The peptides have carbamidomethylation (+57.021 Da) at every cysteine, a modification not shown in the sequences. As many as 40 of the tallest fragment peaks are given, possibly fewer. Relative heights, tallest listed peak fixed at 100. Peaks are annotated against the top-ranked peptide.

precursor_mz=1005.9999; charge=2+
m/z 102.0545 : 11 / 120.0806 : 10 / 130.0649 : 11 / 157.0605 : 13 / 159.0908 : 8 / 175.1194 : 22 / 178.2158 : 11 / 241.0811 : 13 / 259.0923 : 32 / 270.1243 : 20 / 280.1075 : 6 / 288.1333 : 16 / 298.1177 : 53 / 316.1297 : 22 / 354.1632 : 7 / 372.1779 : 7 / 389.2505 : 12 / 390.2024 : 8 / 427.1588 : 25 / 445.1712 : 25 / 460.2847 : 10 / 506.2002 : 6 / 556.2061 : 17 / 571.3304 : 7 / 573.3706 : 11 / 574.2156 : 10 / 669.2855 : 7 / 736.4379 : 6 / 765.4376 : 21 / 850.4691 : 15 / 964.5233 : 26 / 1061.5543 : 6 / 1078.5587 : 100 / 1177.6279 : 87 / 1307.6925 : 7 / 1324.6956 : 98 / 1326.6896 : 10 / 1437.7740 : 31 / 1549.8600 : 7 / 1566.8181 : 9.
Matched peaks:
- 175.1194: y1
- 389.2505: y3
- 460.2847: y4
- 573.3706: y5
- 736.4379: y6
- 850.4691: y7
- 964.5233: y8
- 1078.5587: y9
- 1177.6279: y10
- 1324.6956: y11
- 1437.7740: y12
- 1566.8181: y13
- 316.1297: b2
- 445.1712: b3
- 574.2156: b4
- 1061.5543: y9-NH3
- 1307.6925: y11-NH3
- 298.1177: b2-H2O
- 427.1588: b3-H2O
- 556.2061: b4-H2O
- 669.2855: b5-H2O
- 102.0545: a1
- 288.1333: a2
- 241.0811: internal-EE-H2O
- 259.0923: internal-EE
- 354.1632: internal-EEL-H2O
- 372.1779: internal-EEL
- 390.2024: internal-ELF
- 506.2002: internal-NNNY
- 120.0806: imm. F
- 159.0908: imm. W
Leading candidate: EWEELFVNNNYLATIR [confident]
Mods: none
Theoretical neutral mass: 2009.9847 Da
Mass error: +0.3 ppm
Share of listed intensity explained: 87%
Bond coverage: 13 of 15
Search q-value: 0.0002
Neutral mass: 2009.985 Da
Order not fixed by the main ion series: E1-W2, T14-I15

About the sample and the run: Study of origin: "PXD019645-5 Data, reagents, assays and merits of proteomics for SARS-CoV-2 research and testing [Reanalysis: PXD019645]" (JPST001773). The protease used was trypsin. Recorded on Orbitrap Fusion Lumos.